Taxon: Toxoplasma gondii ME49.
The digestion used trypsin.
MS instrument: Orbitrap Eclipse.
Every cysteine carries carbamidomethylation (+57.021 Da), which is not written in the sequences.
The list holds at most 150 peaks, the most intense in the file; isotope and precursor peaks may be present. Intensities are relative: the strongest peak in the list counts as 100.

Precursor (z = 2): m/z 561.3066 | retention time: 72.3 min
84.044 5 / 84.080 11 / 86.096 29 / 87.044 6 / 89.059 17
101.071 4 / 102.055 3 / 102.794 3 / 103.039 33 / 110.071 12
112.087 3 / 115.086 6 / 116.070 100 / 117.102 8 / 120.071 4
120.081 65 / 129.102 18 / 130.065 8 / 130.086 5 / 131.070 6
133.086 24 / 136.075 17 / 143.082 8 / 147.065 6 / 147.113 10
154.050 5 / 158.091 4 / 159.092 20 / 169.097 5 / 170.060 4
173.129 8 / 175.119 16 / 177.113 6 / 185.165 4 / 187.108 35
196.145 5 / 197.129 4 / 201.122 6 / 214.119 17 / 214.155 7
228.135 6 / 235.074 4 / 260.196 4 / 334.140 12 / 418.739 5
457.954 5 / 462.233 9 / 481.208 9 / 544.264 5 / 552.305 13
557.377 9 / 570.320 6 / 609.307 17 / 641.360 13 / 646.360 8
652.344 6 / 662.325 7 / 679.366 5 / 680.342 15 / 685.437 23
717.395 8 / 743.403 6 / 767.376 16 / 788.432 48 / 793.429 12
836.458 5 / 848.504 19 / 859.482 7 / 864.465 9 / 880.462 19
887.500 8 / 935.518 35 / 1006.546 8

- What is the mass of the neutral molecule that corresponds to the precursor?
  1120.599 Da, from (m/z − 1.00728) × 2.

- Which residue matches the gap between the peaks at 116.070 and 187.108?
  Taking the difference yields 71.038, in agreement with alanine (A), residue mass 71.037.

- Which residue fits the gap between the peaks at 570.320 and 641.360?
  The interval measures 71.040 and matches alanine (A), residue mass 71.037.

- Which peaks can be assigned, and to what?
  84.080 → immonium K-17
86.096 → immonium L/I
115.086 → a2
116.070 → y1
120.081 → immonium F
143.082 → b2
169.097 → y2-18
187.108 → y2
214.119 → b3
334.140 → int(DAF)
462.233 → int(KDAF)
481.208 → int(DAFF)
552.305 → precursor-18^2+
570.320 → b6
641.360 → b7
788.432 → b8
1006.546 → b10

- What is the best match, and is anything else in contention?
  AAALKDAFFAP (confidence 0.90)

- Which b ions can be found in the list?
  b2, b3, b6, b7, b8 and b10.

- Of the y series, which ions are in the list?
  y1 and y2.

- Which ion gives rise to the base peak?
  m/z 116.070 is assigned as y1, that is, the last residue (P), charge 1+.